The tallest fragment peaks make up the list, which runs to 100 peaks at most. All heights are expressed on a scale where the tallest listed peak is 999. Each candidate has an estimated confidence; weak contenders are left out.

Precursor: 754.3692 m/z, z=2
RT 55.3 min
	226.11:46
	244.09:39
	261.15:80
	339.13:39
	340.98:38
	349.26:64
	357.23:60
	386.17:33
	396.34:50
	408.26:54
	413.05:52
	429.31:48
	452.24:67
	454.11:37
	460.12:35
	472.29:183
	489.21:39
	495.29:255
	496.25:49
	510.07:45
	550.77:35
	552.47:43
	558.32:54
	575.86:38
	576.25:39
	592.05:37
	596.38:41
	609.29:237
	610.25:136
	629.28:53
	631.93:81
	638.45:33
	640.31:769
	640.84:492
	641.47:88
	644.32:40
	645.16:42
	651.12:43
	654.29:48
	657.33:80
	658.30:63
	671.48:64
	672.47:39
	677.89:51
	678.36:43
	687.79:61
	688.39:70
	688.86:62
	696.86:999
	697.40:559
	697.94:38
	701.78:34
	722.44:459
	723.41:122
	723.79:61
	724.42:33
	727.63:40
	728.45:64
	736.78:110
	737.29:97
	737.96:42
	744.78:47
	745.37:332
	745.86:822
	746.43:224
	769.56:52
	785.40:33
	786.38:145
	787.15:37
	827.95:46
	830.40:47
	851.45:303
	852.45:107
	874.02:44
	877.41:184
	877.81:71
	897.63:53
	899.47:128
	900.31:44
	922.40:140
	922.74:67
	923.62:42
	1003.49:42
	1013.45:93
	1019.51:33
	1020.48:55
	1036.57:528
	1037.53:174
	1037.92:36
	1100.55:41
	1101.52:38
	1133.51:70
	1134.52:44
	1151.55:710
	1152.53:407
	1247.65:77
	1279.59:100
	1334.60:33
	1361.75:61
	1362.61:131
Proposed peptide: DIKDNAELNSFNK
Confidence in the match: confident, 99%
Error: -5.0 ppm
Cleavages seen: 12 of 12
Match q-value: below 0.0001
From protein: leucine--tRNA ligase (AB1Y20_009959, A0AB34K324)
Protein positions: 1082-1094
Measured neutral mass: 1506.724 Da
Annotation:
m/z 696.86: y12++
m/z 745.86: p-H2O++
m/z 640.31: y11++ or b6-NH3
m/z 1151.55: y10
m/z 1036.57: y9
m/z 722.44: y6
m/z 1152.53: y10 iso1
m/z 851.45: y7
m/z 495.29: y4
m/z 609.29: y5
m/z 472.29: b4
m/z 1037.53: y9 iso1
m/z 786.38: b7
m/z 922.40: y8
m/z 899.47: b8
m/z 723.41: y6 iso1
m/z 852.45: y7 iso1
m/z 1279.59: y11
m/z 1013.45: b9
m/z 261.15: y2
m/z 657.33: b6
m/z 1247.65: b11
m/z 1133.51: y10-H2O
m/z 1361.75: b12
m/z 357.23: b3
m/z 558.32: a5
m/z 408.26: y3
m/z 496.25: y4 iso1
m/z 900.31: b8 iso1
m/z 1100.55: b10
m/z 576.25: y10++
m/z 339.13: b3-H2O
m/z 1019.51: y9-NH3

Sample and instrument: Sample from Prymnesium parvum. Conditions of this sample: strain: 12B1; material: lyophilized cell pellet; extract: tryptic peptides (urea/SDS lysate). Proteolysis: trypsin. Setup: Orbitrap Fusion, CID. The fragment scans are low resolution (about ±0.5 m/z).